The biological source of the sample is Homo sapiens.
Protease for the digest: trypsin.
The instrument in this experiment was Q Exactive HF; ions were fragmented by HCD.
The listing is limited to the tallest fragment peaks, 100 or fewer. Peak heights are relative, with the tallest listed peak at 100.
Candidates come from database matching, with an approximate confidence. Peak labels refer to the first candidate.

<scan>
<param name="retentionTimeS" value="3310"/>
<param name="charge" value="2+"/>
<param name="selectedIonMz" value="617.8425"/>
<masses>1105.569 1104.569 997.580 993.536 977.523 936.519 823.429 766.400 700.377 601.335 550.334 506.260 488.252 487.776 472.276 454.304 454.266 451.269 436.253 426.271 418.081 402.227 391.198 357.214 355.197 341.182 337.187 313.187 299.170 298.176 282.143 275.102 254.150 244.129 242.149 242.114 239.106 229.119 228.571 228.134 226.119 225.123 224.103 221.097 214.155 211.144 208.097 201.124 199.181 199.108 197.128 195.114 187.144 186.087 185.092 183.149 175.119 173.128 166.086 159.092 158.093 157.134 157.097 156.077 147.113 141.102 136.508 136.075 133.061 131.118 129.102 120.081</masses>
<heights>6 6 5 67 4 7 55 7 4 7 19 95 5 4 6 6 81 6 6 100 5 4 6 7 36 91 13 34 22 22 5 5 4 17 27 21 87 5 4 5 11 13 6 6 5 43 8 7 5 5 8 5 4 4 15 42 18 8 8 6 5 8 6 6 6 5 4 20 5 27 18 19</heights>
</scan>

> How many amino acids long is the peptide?
11 residues in total.

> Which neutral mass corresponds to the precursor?
The value is 1233.670 Da, the product of (m/z − 1.00728) and 2.

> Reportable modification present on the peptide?
No modifications to list.

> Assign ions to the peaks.
175.119 is y1, 451.269 is y3, 550.334 is y4, 766.400 is y6, 823.429 is y7, 936.519 is y8, 993.536 is y9, 242.149 is b2, 299.170 is b3, 158.093 is y1-NH3, 1104.569 is y10-NH3, 225.123 is b2-NH3, 282.143 is b3-NH3, 214.155 is a2, 228.134 is GIG internal, 136.075 is imm(Y), 1105.569 is y10-NH3 isotope

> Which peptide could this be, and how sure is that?
LQGIGTDVYLR
Confidence: near certain